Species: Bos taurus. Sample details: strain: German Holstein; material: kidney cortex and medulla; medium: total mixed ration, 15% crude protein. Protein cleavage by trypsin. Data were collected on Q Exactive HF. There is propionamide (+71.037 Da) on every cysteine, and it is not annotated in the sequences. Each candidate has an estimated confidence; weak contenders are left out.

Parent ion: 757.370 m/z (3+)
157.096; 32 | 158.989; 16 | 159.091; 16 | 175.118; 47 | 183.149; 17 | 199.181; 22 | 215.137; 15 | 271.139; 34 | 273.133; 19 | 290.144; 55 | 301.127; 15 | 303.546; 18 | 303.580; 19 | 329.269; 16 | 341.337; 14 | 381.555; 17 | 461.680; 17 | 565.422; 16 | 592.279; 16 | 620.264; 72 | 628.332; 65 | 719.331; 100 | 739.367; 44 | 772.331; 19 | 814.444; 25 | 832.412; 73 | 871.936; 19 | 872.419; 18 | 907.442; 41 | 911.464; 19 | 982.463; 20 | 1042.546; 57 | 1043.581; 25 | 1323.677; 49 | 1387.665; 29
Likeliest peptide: GVNWAAFHPTM(ox)PLIVSGADDR (0.99)
Mods: oxidation on M11; Elemental formula: C101H152N28O30S; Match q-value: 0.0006; Source protein: Coatomer subunit alpha (COPA, Q27954); Taxon: Bos taurus; Stretches of unproven order: G1-V2, A6-H8, P9-M11, P12-L13, S16-D19
Assigned peaks:
157.10	b2
159.09	W immonium
175.12	y1
271.14	b3
273.13	int(NW-CO)
290.14	y2
301.13	int(NW)
620.26	y6
719.33	y7
832.41	y8
871.94	y16^2+
907.44	y17^2+
982.46	b19-NH3^2+
1042.55	y10
1323.68	y13-CH4SO
1387.67	y13